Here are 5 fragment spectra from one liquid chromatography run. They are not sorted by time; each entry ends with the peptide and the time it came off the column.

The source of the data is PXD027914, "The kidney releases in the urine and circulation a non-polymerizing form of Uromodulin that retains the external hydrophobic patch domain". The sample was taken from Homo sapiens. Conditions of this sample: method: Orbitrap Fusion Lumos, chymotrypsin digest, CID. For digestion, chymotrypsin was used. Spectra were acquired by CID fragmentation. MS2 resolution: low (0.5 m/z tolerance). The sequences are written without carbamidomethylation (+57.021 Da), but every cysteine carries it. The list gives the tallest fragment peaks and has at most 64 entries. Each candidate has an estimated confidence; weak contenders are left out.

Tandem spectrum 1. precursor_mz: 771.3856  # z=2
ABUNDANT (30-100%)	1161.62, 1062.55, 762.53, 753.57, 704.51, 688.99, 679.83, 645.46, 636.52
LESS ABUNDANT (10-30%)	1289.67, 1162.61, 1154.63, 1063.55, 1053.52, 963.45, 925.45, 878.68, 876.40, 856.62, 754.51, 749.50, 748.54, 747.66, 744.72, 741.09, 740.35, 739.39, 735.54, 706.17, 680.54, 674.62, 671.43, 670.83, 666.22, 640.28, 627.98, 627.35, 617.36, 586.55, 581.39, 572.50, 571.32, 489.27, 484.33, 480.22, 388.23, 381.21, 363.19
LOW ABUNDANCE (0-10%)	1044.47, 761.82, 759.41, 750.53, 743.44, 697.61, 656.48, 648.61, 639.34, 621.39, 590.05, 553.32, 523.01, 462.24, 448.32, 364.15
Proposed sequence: CKVTQGTTSVVQSF
Confidence: 0.99
Interpreted peaks:
m/z 1161.62: b11+
m/z 1062.55: b10+
m/z 762.53: precursor-H2O++
m/z 645.46: b12++
m/z 688.99: b13++
m/z 925.45: y9+
m/z 617.36: b5+
m/z 876.40: b8+
m/z 381.21: y3+
m/z 480.22: y4+
m/z 1162.61: b11+ iso1
m/z 363.19: y3-H2O+
m/z 963.45: b9+
m/z 1063.55: b10+ iso1
m/z 1053.52: y10+
m/z 1289.67: b12+
m/z 489.27: b4+
m/z 1154.63: y11+
m/z 666.22: y6+
m/z 388.23: b3+
m/z 1044.47: b10-H2O+
m/z 462.24: y4-H2O+
m/z 656.48: b6-H2O+
RT (min): 46.8

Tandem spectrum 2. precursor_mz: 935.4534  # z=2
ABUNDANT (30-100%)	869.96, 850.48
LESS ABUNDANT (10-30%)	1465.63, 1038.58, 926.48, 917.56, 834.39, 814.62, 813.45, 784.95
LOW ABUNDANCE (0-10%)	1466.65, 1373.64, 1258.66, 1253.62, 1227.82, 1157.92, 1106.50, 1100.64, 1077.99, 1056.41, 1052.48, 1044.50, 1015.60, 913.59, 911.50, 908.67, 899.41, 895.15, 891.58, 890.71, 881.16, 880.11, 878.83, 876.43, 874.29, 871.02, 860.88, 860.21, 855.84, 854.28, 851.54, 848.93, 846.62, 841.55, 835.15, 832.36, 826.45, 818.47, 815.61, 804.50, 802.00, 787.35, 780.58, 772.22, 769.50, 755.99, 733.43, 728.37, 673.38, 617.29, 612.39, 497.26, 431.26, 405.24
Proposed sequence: AVPHPDSQPDTIDHDLL
Confidence: 0.99
Interpreted peaks:
m/z 850.48: y15++
m/z 869.96: b16++
m/z 1465.63: y13+
m/z 813.45: b15++
m/z 1038.58: y9+
m/z 926.48: precursor-H2O++
m/z 841.55: y15-H2O++
m/z 1253.62: y11+
m/z 832.36: b8+
m/z 826.45: y7+
m/z 1373.64: b13+
m/z 1044.50: b10+
m/z 1466.65: y13+ iso1
m/z 1258.66: b12+
m/z 733.43: y13++
m/z 612.39: y5+
m/z 497.26: y4+
m/z 911.50: b9-H2O+
m/z 617.29: b6+
m/z 405.24: b4+
m/z 802.00: y14++
RT (min): 63.1

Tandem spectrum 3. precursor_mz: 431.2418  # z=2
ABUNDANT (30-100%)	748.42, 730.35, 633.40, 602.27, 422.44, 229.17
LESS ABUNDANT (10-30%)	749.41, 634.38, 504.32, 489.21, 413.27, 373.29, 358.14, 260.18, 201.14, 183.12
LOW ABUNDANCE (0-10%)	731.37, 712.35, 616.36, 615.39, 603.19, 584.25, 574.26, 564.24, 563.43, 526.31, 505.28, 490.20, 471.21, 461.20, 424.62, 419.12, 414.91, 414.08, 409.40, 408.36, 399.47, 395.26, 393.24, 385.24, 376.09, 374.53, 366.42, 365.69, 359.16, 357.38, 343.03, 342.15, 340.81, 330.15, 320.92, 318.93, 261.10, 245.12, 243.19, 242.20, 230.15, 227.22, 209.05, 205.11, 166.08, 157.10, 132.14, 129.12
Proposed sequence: IDEMLKL
Confidence: 0.99
Interpreted peaks:
m/z 633.40: y5+
m/z 748.42: y6+
m/z 422.44: precursor-H2O++
m/z 730.35: b6+
m/z 229.17: b2+
m/z 602.27: b5+
m/z 504.32: y4+
m/z 634.38: y5+ iso1
m/z 489.21: b4+
m/z 260.18: y2+
m/z 373.29: y3+
m/z 201.14: a2+
m/z 358.14: b3+
m/z 749.41: y6+ iso1
m/z 365.69: b6++ or y6-H2O++
m/z 132.14: y1+
m/z 603.19: b5+ iso1
m/z 615.39: y5-H2O+
m/z 584.25: b5-H2O+
m/z 574.26: a5+
m/z 242.20: y2-H2O+
m/z 471.21: b4-H2O+
m/z 505.28: y4+ iso1
m/z 712.35: b6-H2O+
m/z 490.20: b4+ iso1
m/z 359.16: b3+ iso1
RT (min): 63.7

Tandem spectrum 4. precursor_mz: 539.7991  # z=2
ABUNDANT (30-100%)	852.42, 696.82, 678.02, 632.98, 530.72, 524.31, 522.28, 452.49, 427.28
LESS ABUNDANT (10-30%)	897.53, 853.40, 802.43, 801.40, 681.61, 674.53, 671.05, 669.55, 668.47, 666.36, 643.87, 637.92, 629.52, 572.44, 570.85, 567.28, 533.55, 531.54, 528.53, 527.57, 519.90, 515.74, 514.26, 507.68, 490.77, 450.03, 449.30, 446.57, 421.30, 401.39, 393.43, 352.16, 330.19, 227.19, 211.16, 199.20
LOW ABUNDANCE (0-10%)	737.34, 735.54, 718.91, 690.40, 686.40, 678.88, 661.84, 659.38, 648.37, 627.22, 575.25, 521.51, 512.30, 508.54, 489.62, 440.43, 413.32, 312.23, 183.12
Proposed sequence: IIDAVRTQY
Confidence: 0.99
Interpreted peaks:
m/z 852.42: y7+
m/z 530.72: precursor-H2O++
m/z 199.20: a2+
m/z 227.19: b2+
m/z 897.53: b8+
m/z 853.40: y7+ iso1
m/z 567.28: y4+
m/z 666.36: y5+
m/z 668.47: b6+
m/z 512.30: b5+
m/z 413.32: b4+
m/z 737.34: y6+
m/z 648.37: y5-H2O+
RT (min): 38.5

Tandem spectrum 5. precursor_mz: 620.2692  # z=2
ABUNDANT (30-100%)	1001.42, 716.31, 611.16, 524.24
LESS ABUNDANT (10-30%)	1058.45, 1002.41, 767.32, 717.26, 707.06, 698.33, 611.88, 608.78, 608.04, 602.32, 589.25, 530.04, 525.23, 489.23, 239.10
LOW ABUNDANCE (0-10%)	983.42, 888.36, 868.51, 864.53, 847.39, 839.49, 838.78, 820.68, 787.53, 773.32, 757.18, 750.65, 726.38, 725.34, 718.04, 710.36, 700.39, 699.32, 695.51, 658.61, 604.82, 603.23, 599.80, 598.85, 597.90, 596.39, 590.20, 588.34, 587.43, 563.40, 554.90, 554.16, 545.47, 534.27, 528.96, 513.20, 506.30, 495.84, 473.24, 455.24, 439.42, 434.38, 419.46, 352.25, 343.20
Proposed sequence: QDTQGWGDIGY
Confidence: 0.99
Interpreted peaks:
m/z 716.31: b6+
m/z 524.24: y5+
m/z 611.16: precursor-H2O++
m/z 1001.42: b9+
m/z 717.26: b6+ iso1
m/z 525.23: y5+ iso1
m/z 239.10: y2+
m/z 698.33: b6-H2O+
m/z 1058.45: b10+
m/z 767.32: y7+
m/z 1002.41: b9+ iso1
m/z 473.24: b4+
m/z 710.36: y6+
m/z 888.36: b8+
m/z 455.24: b4-H2O+
m/z 506.30: y5-H2O+
m/z 513.20: b5-NH3+
m/z 773.32: b7+
m/z 352.25: y3+
m/z 983.42: b9-H2O+
RT (min): 82.7